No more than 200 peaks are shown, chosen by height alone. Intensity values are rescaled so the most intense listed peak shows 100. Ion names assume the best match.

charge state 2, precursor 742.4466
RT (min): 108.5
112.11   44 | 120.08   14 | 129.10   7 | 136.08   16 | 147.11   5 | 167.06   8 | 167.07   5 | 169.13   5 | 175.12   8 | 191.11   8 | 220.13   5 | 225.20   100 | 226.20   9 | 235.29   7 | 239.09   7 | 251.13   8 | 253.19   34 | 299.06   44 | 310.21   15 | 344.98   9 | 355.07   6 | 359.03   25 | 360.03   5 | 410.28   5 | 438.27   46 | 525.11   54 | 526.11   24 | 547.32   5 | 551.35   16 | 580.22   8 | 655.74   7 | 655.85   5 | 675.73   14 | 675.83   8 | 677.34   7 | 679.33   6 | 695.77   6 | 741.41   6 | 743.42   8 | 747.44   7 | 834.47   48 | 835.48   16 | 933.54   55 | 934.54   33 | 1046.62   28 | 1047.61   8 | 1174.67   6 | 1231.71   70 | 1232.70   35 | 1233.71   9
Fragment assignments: a1 = 112.11; y1 = 175.12; a2 = 225.20; a2 M+1 = 226.20; b2 = 253.19; b3 = 310.21; a4 = 410.28; b4 = 438.27; y5 = 547.32; b5 = 551.35; y7 = 747.44; y8 = 834.47; y9 = 933.54; y9 M+1 = 934.54; y10 = 1046.62; y11 = 1174.67; y12 = 1231.71; y12 M+1 = 1232.70; y12 M+2 = 1233.71
Candidate sequences:
* (+26.02)-LIGQIVSSITASLR 85%
Mods: an acetaldehyde adduct on the N-terminus; Explained intensity: 61%; Bond coverage: 8 of 13; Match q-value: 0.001

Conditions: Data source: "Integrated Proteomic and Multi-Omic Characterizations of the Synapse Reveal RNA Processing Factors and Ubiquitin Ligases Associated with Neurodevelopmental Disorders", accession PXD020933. Species listed for the study: Homo sapiens and Mus musculus. The sample: strain: hiPSC-derived induced neurons; material: induced neurons; time: 3 weeks; extract: postsynaptic density fraction. The proteins underwent trypsin digestion. The instrument in this experiment was Q Exactive; ions were fragmented by HCD.